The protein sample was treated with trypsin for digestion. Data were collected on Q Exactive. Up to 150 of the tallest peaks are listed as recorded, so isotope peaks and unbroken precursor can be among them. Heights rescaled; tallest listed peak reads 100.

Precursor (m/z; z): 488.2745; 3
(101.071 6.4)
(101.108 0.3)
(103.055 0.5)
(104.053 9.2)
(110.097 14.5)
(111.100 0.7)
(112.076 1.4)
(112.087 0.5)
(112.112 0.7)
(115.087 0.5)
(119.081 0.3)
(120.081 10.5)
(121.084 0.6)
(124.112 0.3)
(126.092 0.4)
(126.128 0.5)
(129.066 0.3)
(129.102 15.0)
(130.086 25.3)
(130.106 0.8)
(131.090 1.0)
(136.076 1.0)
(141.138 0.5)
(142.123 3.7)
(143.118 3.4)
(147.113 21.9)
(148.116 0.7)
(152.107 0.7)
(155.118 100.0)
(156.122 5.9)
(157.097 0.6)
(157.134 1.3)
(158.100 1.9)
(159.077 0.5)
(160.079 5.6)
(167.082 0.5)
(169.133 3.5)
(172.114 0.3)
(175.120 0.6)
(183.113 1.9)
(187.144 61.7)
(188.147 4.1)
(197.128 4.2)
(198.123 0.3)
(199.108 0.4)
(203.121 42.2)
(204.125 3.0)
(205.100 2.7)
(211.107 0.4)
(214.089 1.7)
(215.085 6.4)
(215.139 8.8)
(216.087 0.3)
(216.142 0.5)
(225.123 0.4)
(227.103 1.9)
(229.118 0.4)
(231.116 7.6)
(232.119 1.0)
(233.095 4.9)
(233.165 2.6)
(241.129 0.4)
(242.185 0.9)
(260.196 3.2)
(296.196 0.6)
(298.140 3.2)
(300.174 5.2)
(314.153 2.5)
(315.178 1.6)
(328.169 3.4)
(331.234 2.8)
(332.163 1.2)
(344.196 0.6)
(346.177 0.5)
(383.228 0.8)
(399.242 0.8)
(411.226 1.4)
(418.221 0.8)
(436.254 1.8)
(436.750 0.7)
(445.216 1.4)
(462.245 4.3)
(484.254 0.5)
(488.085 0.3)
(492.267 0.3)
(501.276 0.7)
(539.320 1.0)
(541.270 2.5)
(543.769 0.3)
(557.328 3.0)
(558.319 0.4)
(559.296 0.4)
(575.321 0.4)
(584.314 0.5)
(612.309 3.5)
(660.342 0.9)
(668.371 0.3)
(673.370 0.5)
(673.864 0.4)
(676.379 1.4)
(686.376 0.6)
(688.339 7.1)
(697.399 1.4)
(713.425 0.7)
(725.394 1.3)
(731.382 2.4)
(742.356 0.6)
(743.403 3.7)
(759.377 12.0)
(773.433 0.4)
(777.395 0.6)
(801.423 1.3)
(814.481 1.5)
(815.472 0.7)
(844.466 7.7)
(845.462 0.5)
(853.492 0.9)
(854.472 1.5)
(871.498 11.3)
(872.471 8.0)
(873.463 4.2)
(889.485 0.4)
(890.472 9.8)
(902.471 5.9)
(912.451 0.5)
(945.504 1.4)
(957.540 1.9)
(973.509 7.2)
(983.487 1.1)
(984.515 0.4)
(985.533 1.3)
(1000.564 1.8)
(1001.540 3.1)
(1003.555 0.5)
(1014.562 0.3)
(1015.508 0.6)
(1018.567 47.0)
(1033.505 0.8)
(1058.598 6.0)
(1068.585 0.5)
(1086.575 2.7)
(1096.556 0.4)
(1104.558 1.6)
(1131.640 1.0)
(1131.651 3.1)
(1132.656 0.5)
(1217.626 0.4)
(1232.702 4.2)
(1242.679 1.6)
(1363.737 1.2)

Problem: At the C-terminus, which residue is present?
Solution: K, lysine.

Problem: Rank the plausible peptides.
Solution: VMTIFGTRPEAIK
Confidence in the match: 0.99
Also possible: none

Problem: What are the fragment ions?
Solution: 101.108: immonium K; 104.053: immonium M; 112.087: immonium R-NH3; 120.081: immonium F; 121.084: immonium F 13C; 129.102: y(1)-H2O; 130.086: y(1)-NH3; 130.106: y(1)-H2O 13C; 131.090: y(1)-NH3 13C; 147.113: y(1); 148.116: y(1) 13C; 203.121: a(2); 204.125: a(2) 13C; 231.116: b(2); 232.119: b(2) 13C; 242.185: y(2)-H2O; 260.196: y(2); 298.140: internal PEA; 314.153: b(3)-H2O; 315.178: internal GTR; 328.169: internal MTI-H2O; 331.234: y(3); 332.163: b(3); 346.177: internal MTI; 411.226: internal PEAI; 436.254: y(8)++; 462.245: internal FGTR; 484.254: internal TRPE; 501.276: y(9)-NH3++; 539.320: y(5)-H2O; 557.328: y(5); 673.370: y(12)-H2O++; 713.425: y(6); 814.481: y(7); 853.492: y(8)-H2O; 854.472: y(8)-NH3; 871.498: y(8); 985.533: b(9)-H2O; 1000.564: y(9)-H2O; 1001.540: y(9)-NH3; 1018.567: y(9); 1131.651: y(10); 1132.656: y(10) 13C; 1232.702: y(11); 1363.737: y(12)

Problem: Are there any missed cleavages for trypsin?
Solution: None present.